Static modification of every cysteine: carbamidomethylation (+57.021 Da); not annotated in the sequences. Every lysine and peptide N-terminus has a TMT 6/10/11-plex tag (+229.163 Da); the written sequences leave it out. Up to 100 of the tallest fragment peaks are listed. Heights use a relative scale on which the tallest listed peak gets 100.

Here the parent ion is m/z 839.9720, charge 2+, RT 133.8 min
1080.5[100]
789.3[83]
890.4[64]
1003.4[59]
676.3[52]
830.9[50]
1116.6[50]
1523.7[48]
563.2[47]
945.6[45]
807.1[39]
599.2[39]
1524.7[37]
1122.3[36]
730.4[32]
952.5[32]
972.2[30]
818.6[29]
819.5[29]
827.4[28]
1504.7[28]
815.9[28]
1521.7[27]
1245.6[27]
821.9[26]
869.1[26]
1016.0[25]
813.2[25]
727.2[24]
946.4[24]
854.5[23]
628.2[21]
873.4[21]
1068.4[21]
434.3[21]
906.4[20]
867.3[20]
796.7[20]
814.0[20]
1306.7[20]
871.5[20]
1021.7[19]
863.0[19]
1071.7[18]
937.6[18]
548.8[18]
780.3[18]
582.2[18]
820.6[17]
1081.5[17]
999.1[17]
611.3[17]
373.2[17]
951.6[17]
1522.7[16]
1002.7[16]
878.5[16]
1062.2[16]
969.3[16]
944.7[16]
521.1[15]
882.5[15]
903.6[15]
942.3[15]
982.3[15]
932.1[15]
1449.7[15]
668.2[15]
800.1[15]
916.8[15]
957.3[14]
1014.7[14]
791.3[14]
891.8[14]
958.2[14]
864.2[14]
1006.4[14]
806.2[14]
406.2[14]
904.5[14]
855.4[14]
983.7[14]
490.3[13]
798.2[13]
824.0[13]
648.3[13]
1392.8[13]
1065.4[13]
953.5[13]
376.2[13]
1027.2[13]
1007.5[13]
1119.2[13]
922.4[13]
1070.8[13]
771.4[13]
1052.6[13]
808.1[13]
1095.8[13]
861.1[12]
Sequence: GFELLYQPEVVR (99%)
Elemental formula: C76[13C]4H124N17[15N]O21
Monoisotopic mass: 1677.9293 Da
Bonds covered: 9 of 11
Organism: Homo sapiens
Residues the ladder does not order: P8-E9
Explained peaks: b7 = 1080.5, b5 = 789.3, y7 = 890.4, y8 = 1003.4, b4 = 676.3, precursor-H2O++ = 830.9, y9 = 1116.6, b3 = 563.2, y5 = 599.2, b6 = 952.5, b11 = 1504.7, y10 = 1245.6, y6 = 727.2, b2 = 434.3, b9 = 1306.7, y5-NH3 = 582.2, b7 isotope = 1081.5, y3 = 373.2, a2 = 406.2, a4 = 648.3, y11 = 1392.8, b6 isotope = 953.5, b5-H2O = 771.4

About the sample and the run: The origin of the sample is Homo sapiens. Digested with trypsin. Instrument: Orbitrap Fusion, CID. Fragment masses are of low resolution, good to about 0.5 m/z.